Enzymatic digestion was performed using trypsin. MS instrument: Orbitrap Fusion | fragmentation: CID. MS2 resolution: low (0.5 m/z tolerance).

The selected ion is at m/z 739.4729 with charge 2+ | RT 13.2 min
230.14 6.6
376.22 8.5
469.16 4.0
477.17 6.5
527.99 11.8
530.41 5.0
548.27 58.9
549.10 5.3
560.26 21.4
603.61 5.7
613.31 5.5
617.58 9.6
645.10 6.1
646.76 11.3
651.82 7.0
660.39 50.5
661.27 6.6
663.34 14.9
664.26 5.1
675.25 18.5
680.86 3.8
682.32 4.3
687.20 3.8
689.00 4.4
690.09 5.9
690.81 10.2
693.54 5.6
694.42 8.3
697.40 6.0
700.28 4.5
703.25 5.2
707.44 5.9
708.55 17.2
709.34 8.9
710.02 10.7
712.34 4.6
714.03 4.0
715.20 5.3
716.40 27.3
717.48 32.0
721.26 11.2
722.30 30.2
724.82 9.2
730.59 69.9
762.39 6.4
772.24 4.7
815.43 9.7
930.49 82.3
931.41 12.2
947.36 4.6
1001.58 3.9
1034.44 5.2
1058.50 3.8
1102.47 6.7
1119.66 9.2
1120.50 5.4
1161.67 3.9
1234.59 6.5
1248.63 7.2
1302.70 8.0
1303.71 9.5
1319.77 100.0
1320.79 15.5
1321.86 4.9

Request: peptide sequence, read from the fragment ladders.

Precursor m/z 739.4729 at 2+ works out to 1476.931 Da neutral mass.

y ions, from the C-terminus, starting at water plus a proton (19.018):
y1 376.22: +357.20 = K(+229.16)
y2 477.17: +100.95 = T
y3 548.27: +71.10 = A
y4 663.34: +115.07 = D
y5 762.39: +99.05 = V
y6 1119.66: +357.27 = K(+229.16)
Step from the final y ion to the whole peptide (MH+): 358.28 = E with the terminal +229.16

Beginning at a proton (1.007), read the b ions from the N-terminus:
b2 716.40: +715.39 = possibly E + K(+229.16), after taking off the terminal +229.16
b3 815.43: +99.03 = V
b4 930.49: +115.06 = D
b5 1001.58: +71.09 = A
b6 1102.47: +100.89 = T
Beyond the last b ion, up to the whole peptide (MH+, less water): 357.46 = K(+229.16)

Spectrum assigned to [TMT6plex]-EK[TMT6plex]VDATK[TMT6plex] (calc. 1476.912 Da).

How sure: 0.99
Peak assignments:
376.22 → y1+
477.17 → y2+
548.27 → y3+
663.34 → y4+
762.39 → y5+
1119.66 → y6+
560.26 → y6++
716.40 → b2+
815.43 → b3+
930.49 → b4+
1001.58 → b5+
1102.47 → b6+
730.59 → p-H2O++
549.10 → y3+ 13C
664.26 → y4+ 13C
931.41 → b4+ 13C
1120.50 → y6+ 13C